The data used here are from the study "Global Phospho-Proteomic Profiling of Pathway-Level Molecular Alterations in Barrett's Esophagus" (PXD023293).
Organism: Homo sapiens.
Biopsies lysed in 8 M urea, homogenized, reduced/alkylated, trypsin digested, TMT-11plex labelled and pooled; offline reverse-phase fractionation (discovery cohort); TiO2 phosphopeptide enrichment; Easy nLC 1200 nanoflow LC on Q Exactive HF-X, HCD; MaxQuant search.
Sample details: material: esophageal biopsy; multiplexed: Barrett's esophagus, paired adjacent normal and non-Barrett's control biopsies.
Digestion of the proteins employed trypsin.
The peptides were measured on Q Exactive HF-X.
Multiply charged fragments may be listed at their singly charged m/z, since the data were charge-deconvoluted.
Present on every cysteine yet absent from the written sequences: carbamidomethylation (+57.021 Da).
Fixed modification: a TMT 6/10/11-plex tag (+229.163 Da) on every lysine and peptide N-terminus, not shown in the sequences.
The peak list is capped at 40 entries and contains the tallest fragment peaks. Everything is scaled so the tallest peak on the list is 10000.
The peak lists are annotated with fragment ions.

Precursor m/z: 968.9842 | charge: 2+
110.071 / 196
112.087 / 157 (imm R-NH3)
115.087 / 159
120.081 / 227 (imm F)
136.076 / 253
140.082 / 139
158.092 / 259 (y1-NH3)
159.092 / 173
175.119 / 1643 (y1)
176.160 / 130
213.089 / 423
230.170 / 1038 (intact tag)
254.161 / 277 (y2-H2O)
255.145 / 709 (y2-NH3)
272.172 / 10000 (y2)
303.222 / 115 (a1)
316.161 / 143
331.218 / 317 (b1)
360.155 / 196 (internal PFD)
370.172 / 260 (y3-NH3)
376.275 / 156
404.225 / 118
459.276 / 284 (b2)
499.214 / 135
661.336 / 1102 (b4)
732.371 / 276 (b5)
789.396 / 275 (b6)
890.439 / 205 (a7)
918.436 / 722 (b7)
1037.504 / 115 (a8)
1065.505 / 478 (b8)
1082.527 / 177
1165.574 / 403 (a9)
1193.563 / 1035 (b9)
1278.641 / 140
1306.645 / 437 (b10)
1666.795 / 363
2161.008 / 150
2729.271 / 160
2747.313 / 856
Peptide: TQSDAGEFQLPFDPR [firm]
Theoretical neutral mass: 1935.9529 Da
Precursor error: +0.5 ppm
Bond coverage: 11 of 14
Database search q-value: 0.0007
Species: Homo sapiens
Observed mass: 1935.954 Da